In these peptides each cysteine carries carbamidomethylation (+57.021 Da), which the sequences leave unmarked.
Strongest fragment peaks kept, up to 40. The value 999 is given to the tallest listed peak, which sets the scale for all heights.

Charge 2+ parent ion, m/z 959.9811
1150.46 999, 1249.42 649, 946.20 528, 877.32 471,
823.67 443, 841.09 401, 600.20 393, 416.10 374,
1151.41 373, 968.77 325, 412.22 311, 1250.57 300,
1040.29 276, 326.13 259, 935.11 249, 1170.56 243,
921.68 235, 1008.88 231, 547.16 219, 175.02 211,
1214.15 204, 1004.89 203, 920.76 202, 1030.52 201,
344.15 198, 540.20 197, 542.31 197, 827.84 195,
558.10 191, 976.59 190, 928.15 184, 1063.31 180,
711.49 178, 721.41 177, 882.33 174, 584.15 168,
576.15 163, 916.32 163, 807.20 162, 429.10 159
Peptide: SPNLWIGENTYIDPTAK
Confidence in the match: 0.90
Lower-ranked matches: nothing close
Mods: none; Calculated monoisotopic mass: 1917.9472 Da; Precursor error: +0.2 ppm; Explained intensity: 15%; Bonds covered: 6 of 16; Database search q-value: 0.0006; Species: Trichodesmium erythraeum; Precursor neutral mass: 1917.948 Da
Assignments: {"y4": 416.10, "y7": 807.20, "y10": 1151.41, "y10++": 576.15, "y16++": 916.32, "b4": 412.22, "b6": 711.49}

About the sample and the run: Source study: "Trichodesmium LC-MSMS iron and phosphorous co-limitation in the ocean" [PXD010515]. The sample comes from Trichodesmium erythraeum IMS101. Conditions of this sample: strain: IMS101. The peptides come from proteins digested with trypsin. Instrument: Orbitrap Fusion. MS2 resolution: low (0.5 m/z tolerance).